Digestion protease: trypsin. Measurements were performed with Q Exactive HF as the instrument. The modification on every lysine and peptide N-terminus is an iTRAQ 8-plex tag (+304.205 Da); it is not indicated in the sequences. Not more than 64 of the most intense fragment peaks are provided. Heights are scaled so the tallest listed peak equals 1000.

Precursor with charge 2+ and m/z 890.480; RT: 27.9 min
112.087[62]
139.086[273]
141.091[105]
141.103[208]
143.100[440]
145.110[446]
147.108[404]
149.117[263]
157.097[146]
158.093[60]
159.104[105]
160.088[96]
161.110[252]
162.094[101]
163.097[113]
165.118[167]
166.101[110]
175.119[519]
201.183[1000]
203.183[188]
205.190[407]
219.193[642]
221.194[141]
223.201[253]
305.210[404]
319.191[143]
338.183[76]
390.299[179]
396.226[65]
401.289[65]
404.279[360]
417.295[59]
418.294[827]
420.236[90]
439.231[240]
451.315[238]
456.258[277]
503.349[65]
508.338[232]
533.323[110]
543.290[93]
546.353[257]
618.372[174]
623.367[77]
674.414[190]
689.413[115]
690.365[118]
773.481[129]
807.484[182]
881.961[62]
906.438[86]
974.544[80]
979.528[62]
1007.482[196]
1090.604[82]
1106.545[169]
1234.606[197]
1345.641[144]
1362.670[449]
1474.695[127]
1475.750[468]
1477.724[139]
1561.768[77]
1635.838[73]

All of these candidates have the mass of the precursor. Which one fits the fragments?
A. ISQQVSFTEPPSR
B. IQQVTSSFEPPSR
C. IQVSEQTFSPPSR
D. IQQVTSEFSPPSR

D, peptide IQQVTSEFSPPSR.

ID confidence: 99%
Ion assignments:
112.087 R-NH3 immonium
158.093 y1-NH3
175.119 y1
305.210 intact tag
390.299 a1
418.294 b1
439.231 y4-NH3
456.258 y4
543.290 y5
546.353 b2
674.414 b3
690.365 y6
773.481 b4
881.961 precursor-NH3++
906.438 y8
1007.482 y9
1090.604 b7
1106.545 y10
1234.606 y11
1345.641 y12-NH3
1362.670 y12